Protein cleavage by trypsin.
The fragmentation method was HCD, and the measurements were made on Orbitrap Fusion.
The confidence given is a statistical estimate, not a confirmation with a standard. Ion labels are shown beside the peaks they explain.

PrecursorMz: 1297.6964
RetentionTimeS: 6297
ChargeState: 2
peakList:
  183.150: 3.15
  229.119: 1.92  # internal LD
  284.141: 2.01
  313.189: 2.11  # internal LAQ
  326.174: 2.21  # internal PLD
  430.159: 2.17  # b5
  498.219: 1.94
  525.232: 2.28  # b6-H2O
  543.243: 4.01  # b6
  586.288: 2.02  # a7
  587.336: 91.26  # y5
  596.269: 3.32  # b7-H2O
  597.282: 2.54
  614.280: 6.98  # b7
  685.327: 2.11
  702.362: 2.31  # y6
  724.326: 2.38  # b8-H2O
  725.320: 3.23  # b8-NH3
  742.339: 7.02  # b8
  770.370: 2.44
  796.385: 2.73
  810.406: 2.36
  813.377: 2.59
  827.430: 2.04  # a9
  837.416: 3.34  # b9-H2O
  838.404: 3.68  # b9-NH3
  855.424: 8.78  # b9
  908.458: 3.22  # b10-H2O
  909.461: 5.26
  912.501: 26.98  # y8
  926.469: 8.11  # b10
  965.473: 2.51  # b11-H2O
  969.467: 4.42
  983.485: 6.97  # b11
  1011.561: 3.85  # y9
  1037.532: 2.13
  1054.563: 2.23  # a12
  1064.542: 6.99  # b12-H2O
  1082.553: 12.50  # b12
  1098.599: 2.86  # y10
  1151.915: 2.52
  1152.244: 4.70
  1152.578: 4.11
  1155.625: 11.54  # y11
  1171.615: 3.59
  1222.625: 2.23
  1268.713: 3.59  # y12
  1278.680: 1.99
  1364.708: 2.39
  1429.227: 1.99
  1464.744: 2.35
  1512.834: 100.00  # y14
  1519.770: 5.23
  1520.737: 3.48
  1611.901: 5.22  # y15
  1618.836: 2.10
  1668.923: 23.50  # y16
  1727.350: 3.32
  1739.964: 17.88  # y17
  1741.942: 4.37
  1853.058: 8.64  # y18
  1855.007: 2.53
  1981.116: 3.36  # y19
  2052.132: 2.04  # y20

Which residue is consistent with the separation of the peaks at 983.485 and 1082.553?
A gap of 99.068 fits valine (V), residue mass 99.068.

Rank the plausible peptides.
GGGEELAQLAGVPFLGSVPLDPALMR - 0.99

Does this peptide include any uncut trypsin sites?
Missed cleavages: none.

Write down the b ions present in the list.
b5, b6, b7, b8, b9, b10, b11 and b12.

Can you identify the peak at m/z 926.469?
At m/z 926.469 the ion is b10, which denotes the first 10 residues (GGGEELAQLA), charge 1+.